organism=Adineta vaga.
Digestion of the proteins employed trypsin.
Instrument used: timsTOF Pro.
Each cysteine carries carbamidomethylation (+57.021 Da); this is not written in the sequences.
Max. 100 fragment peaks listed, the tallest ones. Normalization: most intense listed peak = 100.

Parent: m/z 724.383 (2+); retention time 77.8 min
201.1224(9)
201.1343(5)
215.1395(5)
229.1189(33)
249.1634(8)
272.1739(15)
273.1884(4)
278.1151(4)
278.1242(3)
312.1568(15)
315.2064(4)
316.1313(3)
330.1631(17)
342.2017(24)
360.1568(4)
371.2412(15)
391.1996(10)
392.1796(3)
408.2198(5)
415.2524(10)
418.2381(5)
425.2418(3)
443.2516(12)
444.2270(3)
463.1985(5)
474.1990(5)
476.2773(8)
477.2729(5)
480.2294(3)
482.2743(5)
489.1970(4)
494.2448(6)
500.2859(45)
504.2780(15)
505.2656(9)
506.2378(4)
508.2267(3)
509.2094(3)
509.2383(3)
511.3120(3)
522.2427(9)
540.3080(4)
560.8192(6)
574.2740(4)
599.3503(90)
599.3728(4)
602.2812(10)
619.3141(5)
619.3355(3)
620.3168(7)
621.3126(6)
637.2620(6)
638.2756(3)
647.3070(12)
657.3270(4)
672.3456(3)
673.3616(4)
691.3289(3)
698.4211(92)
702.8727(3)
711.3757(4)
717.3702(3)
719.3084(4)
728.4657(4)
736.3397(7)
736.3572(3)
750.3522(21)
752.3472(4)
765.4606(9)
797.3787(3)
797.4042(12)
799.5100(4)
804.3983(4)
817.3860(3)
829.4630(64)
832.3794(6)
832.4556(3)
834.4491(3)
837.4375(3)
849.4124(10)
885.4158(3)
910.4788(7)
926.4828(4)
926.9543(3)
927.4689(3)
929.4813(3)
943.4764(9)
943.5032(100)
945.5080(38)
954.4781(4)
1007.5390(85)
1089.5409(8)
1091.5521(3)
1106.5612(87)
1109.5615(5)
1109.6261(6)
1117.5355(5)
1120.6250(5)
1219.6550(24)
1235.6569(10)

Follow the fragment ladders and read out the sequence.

The precursor m/z of 724.383 at charge 2+ translates to a neutral mass of 1446.751 Da.

y ions: C-terminus first, starting mass water plus a proton (19.018):
y2 272.1739: +253.1561 = maybe P + R; order not shown
y3 371.2412: +99.0673 = V
y4 500.2859: +129.0447 = E
y5 599.3503: +99.0644 = V
y6 698.4211: +99.0708 = V
y7 829.4630: +131.0419 = M
y8 943.5032: +114.0402 = N
y9 1106.5612: +163.0580 = Y
y10 1219.6550: +113.0938 = L/I
What remains between the final y ion and the whole peptide (MH+)? 228.10 = maybe D + L/I, or E + V, or M + P, or N + N; order not shown

Beginning at a proton (1.007), read the b ions from the N-terminus:
b2 229.1189: +228.1116 = maybe D + L/I, or E + V, or M + P; order not shown
b3 342.2017: +113.0828 = L/I
b4 505.2656: +163.0639 = Y
b5 619.3141: +114.0485 = N
b6 750.3522: +131.0381 = M
b7 849.4124: +99.0602 = V

These singly charged ions give only part of the sequence: {228.1116}LYNMVVEV{253.1561}. I and L are not distinguished.

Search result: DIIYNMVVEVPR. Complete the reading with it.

228.1116 Da is DI, whose residues add up to 228.111.
253.1561 Da is PR, whose residues add up to 253.154.
Total: 1446.754 Da calculated, 1446.751 Da from the precursor.

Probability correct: 0.99
Peak labels: 272.1739: y2, 371.2412: y3, 500.2859: y4, 599.3503: y5, 698.4211: y6, 829.4630: y7, 943.5032: y8, 1106.5612: y9, 1219.6550: y10, 229.1189: b2, 342.2017: b3, 505.2656: b4, 619.3141: b5, 750.3522: b6, 849.4124: b7, 482.2743: y4-H2O, 926.4828: y8-NH3, 1089.5409: y9-NH3, 602.2812: b5-NH3, 832.3794: b7-NH3, 201.1224: a2, 477.2729: a4, 278.1151: internal-YN, 391.1996: internal-IYN, 425.2418: internal-VEVP, 444.2270: internal-NMVV, 508.2267: internal-YNMV, 522.2427: internal-IYNM